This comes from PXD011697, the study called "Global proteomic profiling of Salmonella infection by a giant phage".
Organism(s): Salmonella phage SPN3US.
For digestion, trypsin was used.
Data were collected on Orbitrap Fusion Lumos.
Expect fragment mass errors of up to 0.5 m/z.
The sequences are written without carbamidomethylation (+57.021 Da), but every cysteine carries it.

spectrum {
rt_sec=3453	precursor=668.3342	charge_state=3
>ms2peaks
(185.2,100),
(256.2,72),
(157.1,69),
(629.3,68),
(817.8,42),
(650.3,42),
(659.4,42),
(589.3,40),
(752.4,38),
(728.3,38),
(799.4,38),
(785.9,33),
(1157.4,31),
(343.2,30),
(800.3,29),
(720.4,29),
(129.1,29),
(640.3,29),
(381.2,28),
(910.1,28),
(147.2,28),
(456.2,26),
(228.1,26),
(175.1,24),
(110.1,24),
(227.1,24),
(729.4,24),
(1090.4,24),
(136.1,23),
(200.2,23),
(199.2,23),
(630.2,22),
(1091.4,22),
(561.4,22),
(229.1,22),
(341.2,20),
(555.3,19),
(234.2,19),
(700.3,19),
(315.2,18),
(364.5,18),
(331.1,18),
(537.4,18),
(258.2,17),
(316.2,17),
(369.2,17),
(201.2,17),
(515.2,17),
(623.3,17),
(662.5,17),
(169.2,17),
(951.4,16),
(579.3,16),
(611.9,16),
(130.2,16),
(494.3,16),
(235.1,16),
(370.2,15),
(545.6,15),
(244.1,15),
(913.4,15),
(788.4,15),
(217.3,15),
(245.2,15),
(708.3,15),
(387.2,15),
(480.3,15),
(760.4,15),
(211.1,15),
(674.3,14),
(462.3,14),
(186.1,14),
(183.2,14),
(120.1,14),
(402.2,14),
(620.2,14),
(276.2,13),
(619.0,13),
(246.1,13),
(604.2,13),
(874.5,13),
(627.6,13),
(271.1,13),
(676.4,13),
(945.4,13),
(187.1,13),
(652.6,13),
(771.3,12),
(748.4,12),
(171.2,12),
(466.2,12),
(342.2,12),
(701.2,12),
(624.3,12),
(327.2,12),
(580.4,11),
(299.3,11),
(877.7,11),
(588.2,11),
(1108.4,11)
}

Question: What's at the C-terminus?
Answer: The residue is lysine (K).

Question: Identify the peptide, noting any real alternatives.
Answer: LAALMAQM[+15.9949]PYHHEIFSK
Estimated probability: 98%
Competing matches: none close

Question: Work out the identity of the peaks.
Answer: {"110.1": "imm H", "120.1": "imm F", "136.1": "imm Y", "147.2": "y1", "157.1": "a2", "185.2": "b2", "228.1": "a3", "234.2": "y2", "256.2": "b3", "369.2": "b4", "381.2": "y3", "494.3": "y4", "579.3": "y9(2+)", "623.3": "y5", "662.5": "parent-H2O(3+)", "752.4": "y12(2+)", "760.4": "y6", "817.8": "y13(2+)", "874.5": "y14(2+)", "910.1": "y15(2+)", "945.4": "y16(2+)", "1157.4": "y9"}